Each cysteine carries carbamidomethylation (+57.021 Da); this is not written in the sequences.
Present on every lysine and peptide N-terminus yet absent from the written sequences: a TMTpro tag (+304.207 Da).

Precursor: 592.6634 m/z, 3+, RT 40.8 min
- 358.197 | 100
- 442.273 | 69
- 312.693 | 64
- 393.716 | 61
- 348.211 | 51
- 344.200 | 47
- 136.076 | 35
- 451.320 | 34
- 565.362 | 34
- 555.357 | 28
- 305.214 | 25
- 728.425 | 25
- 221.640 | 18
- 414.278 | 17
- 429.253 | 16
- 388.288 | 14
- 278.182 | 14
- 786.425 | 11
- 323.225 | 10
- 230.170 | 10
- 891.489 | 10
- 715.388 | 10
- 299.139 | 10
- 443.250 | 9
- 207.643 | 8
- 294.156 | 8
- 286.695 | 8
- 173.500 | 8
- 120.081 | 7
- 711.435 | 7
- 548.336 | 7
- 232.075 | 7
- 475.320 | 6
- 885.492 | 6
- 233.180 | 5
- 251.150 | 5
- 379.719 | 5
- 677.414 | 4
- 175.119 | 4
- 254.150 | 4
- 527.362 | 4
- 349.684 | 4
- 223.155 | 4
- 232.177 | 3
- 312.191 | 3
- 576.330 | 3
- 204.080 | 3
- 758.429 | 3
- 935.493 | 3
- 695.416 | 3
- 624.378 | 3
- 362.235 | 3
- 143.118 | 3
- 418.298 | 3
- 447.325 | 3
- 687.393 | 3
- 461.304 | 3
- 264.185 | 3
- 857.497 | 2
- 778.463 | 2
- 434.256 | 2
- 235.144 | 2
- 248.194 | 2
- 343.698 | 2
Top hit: HLCAVYYNK
Probability: 0.99
Modifications: only the fixed ones; Theoretical neutral mass: 1774.9686 Da; Error: -0.1 ppm; Backbone bonds with an ion: 8 of 8; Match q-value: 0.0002; Residues whose order the peaks leave open: none
Fragment ions: 451.32 y1 | 565.36 y2 | 728.43 y3 | 891.49 y4 | 442.27 b1 | 221.64 b1^2 | 555.36 b2 | 278.18 b2^2 | 715.39 b3 | 358.20 b3^2 | 786.43 b4 | 393.72 b4^2 | 885.49 b5 | 443.25 b5^2 | 548.34 y2-NH3 | 414.28 a1 | 527.36 a2 | 687.39 a3 | 758.43 a4 | 857.50 a5 | 204.08 internal-CA-CO | 232.08 internal-CA | 136.08 Imm-Y | 305.21 whole tag

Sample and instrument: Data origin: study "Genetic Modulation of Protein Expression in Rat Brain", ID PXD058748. Organism: Rattus norvegicus. Peptides were produced with trypsin as the protease. For these measurements the instrument was Orbitrap Fusion and fragmentation was done by HCD.